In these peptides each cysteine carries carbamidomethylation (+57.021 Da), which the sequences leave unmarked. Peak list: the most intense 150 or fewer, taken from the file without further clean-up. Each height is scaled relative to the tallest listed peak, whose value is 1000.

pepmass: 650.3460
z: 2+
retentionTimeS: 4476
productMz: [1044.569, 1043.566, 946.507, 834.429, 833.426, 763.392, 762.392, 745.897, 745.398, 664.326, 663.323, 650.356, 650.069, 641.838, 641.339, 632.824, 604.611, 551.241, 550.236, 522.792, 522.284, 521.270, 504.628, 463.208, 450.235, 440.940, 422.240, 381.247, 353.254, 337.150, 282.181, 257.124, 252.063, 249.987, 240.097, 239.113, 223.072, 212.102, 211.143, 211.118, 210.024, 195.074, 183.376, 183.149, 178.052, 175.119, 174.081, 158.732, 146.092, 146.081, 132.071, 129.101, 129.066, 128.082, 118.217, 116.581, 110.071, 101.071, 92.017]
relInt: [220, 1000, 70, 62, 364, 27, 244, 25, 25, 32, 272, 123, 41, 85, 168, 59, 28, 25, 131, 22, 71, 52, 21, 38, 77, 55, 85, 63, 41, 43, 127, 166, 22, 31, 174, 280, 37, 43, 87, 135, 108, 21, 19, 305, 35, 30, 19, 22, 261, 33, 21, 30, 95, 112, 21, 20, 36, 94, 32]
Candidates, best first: {"QQPLAVLSCQR": "50%", "QQPIAVLSCQR": "50%"}
I/L variants: identical fragment masses.
Peak assignments (best match):
101.071,a1
175.119,y1
183.149,int(PL-CO)
211.143,int(PL)
239.113,b2-H2O
240.097,b2-NH3
257.124,b2
282.181,int(PLA)
337.150,b3-NH3
381.247,int(PLAV)
450.235,b4-NH3
463.208,y3
521.270,b5-NH3
522.284,y9(2+)
550.236,y4
551.241,y4+i
641.339,parent-H2O(2+)
641.838,parent-H2O(2+)+i
663.323,y5
664.326,y5+i
762.392,y6
763.392,y6+i
833.426,y7
834.429,y7+i
946.507,y8
1043.566,y9
1044.569,y9+i

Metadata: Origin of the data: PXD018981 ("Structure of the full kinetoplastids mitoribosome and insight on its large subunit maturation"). The study covers Leishmania tarentolae and Trypanosoma cruzi cruzi. The sample was digested using trypsin. Source instrument: Q Exactive.